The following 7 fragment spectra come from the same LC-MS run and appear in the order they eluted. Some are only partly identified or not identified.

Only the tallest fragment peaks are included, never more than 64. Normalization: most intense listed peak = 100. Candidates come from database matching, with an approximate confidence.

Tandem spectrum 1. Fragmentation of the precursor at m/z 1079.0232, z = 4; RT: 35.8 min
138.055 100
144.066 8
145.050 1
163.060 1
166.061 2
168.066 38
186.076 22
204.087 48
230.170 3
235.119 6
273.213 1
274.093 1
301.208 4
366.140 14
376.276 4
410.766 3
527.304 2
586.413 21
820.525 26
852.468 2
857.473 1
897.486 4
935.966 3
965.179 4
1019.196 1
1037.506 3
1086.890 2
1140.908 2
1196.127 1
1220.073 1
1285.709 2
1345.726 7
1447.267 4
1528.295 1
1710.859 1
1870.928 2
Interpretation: [TMT6plex]-APEPVEIRENSTDPHPIK[TMT6plex] carrying about 1826 Da of N-glycan of unsettled composition
Probability: 90%
Competing matches: none
Ions assigned:
* 138.055 = HexNAc fragment oxonium
* 144.066 = HexNAc fragment oxonium
* 168.066 = HexNAc-2H2O oxonium
* 186.076 = HexNAc-H2O oxonium
* 204.087 = HexNAc oxonium
* 230.170 = intact tag
* 235.119 = internal PH
* 273.213 = a1
* 301.208 = b1
* 366.140 = HexHexNAc oxonium
* 376.276 = y1
* 410.766 = y5++
* 527.304 = b3
* 586.413 = y3
* 820.525 = y5
* 852.468 = b6
* 897.486 = Y1+++
* 965.179 = Y2+++
* 1019.196 = Y3+++
* 1345.726 = Y1++
* 1447.267 = Y2++
* 1528.295 = Y3++

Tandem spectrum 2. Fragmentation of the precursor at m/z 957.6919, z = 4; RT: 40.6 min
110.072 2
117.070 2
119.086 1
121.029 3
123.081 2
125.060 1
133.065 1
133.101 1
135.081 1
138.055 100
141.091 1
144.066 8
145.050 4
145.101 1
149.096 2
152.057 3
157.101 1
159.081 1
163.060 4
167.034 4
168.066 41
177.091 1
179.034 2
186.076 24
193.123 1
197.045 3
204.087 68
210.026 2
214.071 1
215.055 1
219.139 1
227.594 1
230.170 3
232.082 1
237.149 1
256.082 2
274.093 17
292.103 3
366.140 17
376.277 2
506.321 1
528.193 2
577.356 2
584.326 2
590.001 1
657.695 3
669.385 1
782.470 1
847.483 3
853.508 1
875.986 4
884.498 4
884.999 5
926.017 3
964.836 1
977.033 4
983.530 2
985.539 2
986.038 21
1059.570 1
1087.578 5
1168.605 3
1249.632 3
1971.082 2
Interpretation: [TMT6plex]-YLYLASNHSNK[TMT6plex], glycosylated (about 2060 Da of glycan, composition uncertain)
Probability: 90%
Competing matches: none
Ions assigned:
* 110.072 = imm H
* 138.055 = HexNAc fragment oxonium
* 144.066 = HexNAc fragment oxonium
* 168.066 = HexNAc-2H2O oxonium
* 186.076 = HexNAc-H2O oxonium
* 204.087 = HexNAc oxonium
* 230.170 = intact tag
* 237.149 = y2-NH3++
* 274.093 = NeuAc-H2O oxonium
* 292.103 = NeuAc oxonium
* 366.140 = HexHexNAc oxonium
* 376.277 = y1
* 506.321 = b2
* 528.193 = Hex2HexNAc oxonium
* 577.356 = y3
* 590.001 = Y0+++
* 657.695 = Y1+++
* 669.385 = b3
* 782.470 = b4
* 853.508 = b5
* 884.498 = Y0++
* 884.999 = Y0++ isotope
* 986.038 = Y1++
* 1087.578 = Y2++
* 1168.605 = Y3++
* 1249.632 = Y4++
* 1971.082 = Y1

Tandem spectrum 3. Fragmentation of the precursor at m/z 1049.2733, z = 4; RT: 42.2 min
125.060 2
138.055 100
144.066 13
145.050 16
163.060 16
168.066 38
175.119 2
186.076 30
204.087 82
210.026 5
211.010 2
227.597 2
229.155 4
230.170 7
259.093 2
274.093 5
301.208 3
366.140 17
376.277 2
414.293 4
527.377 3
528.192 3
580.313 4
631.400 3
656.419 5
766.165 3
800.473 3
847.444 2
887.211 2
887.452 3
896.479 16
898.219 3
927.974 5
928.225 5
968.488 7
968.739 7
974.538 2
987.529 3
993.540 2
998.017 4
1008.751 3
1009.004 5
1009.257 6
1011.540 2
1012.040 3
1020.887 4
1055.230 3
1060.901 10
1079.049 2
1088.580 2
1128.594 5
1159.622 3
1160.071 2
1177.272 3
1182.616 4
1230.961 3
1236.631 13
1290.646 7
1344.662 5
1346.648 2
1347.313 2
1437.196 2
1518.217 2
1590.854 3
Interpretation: [TMT6plex]-AILESGSSNAPWAVK[TMT6plex]HPEEARNR with an N-glycan of about 1216 Da, composition not settled
Probability: 90%
Competing matches: none
Ions assigned:
* 138.055 = HexNAc fragment oxonium
* 144.066 = HexNAc fragment oxonium
* 168.066 = HexNAc-2H2O oxonium
* 175.119 = y1
* 186.076 = HexNAc-H2O oxonium
* 204.087 = HexNAc oxonium
* 230.170 = intact tag
* 259.093 = internal EE
* 301.208 = b1
* 366.140 = HexHexNAc oxonium
* 414.293 = b2
* 527.377 = b3
* 528.192 = Hex2HexNAc oxonium
* 656.419 = b4
* 800.473 = b6
* 887.211 = Y3++++
* 974.538 = b8
* 993.540 = y15-H2O++
* 1060.901 = Y1+++
* 1088.580 = b9
* 1128.594 = Y2+++
* 1159.622 = b10
* 1182.616 = Y3+++
* 1236.631 = Y4+++
* 1290.646 = Y5+++
* 1590.854 = Y1++

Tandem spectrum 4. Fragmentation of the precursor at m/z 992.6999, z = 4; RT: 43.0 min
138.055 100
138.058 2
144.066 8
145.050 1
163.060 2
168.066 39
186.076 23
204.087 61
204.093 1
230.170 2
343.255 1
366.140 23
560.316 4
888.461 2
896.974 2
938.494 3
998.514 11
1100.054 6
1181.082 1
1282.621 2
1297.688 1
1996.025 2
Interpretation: unidentified

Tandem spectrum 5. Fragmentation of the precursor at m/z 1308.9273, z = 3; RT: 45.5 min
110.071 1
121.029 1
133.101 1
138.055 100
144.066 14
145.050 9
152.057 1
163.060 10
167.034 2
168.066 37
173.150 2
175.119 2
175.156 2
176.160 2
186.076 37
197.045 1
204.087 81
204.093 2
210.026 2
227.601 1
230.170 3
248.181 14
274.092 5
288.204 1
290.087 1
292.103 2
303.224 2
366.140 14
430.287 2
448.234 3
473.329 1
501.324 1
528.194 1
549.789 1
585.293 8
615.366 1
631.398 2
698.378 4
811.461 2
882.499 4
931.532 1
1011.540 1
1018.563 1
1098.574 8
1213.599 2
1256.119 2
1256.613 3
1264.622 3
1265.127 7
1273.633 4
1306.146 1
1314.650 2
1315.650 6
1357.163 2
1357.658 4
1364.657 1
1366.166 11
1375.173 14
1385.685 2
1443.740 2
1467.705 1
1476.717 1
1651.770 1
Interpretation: [TMT6plex]-TVANLSGC[Carbamidomethyl]EATDSEALIHC[Carbamidomethyl]LR carrying about 1379 Da of N-glycan of unsettled composition
Probability: 90%
Competing matches: none
Ions assigned:
* 110.071 = imm H
* 138.055 = HexNAc fragment oxonium
* 144.066 = HexNAc fragment oxonium
* 168.066 = HexNAc-2H2O oxonium
* 175.119 = y1
* 186.076 = HexNAc-H2O oxonium
* 204.087 = HexNAc oxonium
* 230.170 = intact tag
* 288.204 = y2
* 303.224 = a1
* 366.140 = HexHexNAc oxonium
* 430.287 = b2
* 448.234 = y3
* 473.329 = a3
* 501.324 = b3
* 528.194 = Hex2HexNAc oxonium
* 549.789 = y9++
* 585.293 = y4
* 615.366 = b4
* 698.378 = y5
* 811.461 = y6
* 882.499 = y7
* 1011.540 = y8
* 1098.574 = y9
* 1213.599 = y10
* 1273.633 = Y0++
* 1314.650 = y11
* 1315.650 = b11-H2O
* 1375.173 = Y1++
* 1385.685 = y12
* 1476.717 = Y2++

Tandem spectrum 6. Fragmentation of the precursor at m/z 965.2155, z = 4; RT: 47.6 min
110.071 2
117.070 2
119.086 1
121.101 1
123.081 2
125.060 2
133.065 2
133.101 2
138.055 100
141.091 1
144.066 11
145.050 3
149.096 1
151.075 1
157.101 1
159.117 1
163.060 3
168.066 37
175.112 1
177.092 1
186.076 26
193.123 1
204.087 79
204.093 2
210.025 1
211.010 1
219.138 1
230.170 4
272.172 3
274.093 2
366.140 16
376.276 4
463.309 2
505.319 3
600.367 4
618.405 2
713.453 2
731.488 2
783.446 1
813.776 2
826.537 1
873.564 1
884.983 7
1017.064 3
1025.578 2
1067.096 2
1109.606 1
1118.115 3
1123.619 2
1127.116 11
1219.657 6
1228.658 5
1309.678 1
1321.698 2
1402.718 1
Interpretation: [TMT6plex]-FTC[Carbamidomethyl]NQTTDVIIIHSK[TMT6plex] plus an N-glycan near 1623 Da; its composition is open
Probability: 90%
Competing matches: none
Ions assigned:
* 110.071 = imm H
* 138.055 = HexNAc fragment oxonium
* 144.066 = HexNAc fragment oxonium
* 168.066 = HexNAc-2H2O oxonium
* 186.076 = HexNAc-H2O oxonium
* 204.087 = HexNAc oxonium
* 230.170 = intact tag
* 366.140 = HexHexNAc oxonium
* 376.276 = y1
* 463.309 = y2
* 600.367 = y3
* 713.453 = y4
* 826.537 = y5
* 1118.115 = Y0++
* 1219.657 = Y1++

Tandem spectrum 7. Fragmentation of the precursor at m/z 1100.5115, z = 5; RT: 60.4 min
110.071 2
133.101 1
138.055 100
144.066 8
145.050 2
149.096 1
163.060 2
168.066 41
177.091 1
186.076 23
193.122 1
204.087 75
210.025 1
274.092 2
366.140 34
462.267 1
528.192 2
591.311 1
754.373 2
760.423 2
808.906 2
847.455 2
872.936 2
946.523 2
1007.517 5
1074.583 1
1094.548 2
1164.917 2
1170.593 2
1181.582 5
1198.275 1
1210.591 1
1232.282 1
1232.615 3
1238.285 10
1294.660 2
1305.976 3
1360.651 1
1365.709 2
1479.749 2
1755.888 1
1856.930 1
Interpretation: [TMT6plex]-GLC[Carbamidomethyl]SISVGANLTTFDGAHNAISSPGVYELSSR with an N-glycan of about 1988 Da, composition not settled, taking the precursor as the M+1 isotope peak
Probability: 90%
Competing matches: none
Ions assigned:
* 110.071 = imm H
* 138.055 = HexNAc fragment oxonium
* 144.066 = HexNAc fragment oxonium
* 168.066 = HexNAc-2H2O oxonium
* 186.076 = HexNAc-H2O oxonium
* 204.087 = HexNAc oxonium
* 366.140 = HexHexNAc oxonium
* 462.267 = y4
* 528.192 = Hex2HexNAc oxonium
* 591.311 = y5
* 754.373 = y6
* 760.423 = b5
* 808.906 = y15++
* 847.455 = b6
* 872.936 = y17++
* 946.523 = b7
* 1007.517 = y9
* 1074.583 = b9
* 1094.548 = y10
* 1181.582 = y11
* 1238.285 = Y1+++
* 1294.660 = y12
* 1305.976 = Y2+++
* 1365.709 = y13
* 1479.749 = y14
* 1856.930 = Y1++

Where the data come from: The sample was obtained from Mus musculus. Sample conditions: strain: C57BL/6N; material: small intestine; extract: glycopeptide enriched (ZIC-HILIC); sex: 5 male and 5 female mice plus pooled reference in one TMT set. Protein cleavage by trypsin. Note that the data were acquired on Orbitrap Exploris 240 with HCD fragmentation.